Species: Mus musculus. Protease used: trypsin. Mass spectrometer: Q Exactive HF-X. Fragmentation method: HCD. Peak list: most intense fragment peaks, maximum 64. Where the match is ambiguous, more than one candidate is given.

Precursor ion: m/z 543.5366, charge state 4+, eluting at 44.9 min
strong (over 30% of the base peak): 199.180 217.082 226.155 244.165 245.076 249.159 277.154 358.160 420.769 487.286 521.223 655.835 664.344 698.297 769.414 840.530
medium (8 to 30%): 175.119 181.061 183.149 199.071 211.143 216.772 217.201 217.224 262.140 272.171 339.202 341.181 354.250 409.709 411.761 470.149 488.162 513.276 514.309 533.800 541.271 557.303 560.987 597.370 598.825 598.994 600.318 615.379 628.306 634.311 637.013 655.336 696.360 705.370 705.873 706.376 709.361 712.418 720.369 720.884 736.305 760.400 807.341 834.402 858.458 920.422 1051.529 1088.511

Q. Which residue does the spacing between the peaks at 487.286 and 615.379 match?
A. The gap amounts to 128.093; the matching residue is lysine (K) at residue mass 128.095.

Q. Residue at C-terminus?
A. K, that is, lysine.

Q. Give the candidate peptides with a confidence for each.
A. DEIYIPLQDEDPKKPKDK
Match probability: 99%
Lower-ranked matches: none in contention

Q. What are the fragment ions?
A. 183.149 = int IP-CO, 211.143 = int IP, 217.082 = a2, 226.155 = int PK, 245.076 = b2, 249.159 = int IY-CO, 262.140 = y2, 277.154 = int IY, 339.202 = int PLQ, 341.181 = int DPK, 354.250 = int PKK, 358.160 = b3, 411.761 = y7-H2O++, 420.769 = y7++, 487.286 = y4, 488.162 = int QDED, 513.276 = y13+++, 521.223 = b4, 533.800 = y9-H2O++, 597.370 = y5-H2O, 600.318 = y10++, 615.379 = y5, 634.311 = b5, 655.336 = y11-H2O++, 655.835 = y11-NH3++, 664.344 = y11++, 698.297 = int PLQDED, 720.884 = y12++, 760.400 = y13-H2O++, 769.414 = y13++, 834.402 = b14-NH3++, 840.530 = y7

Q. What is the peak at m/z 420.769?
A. The ion observed at m/z 420.769 is y7++. It represents the last 7 residues (PKKPKDK), charge 2+.

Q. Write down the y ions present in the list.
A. y2, y4, y5, y7, y10, y11, y12 and y13.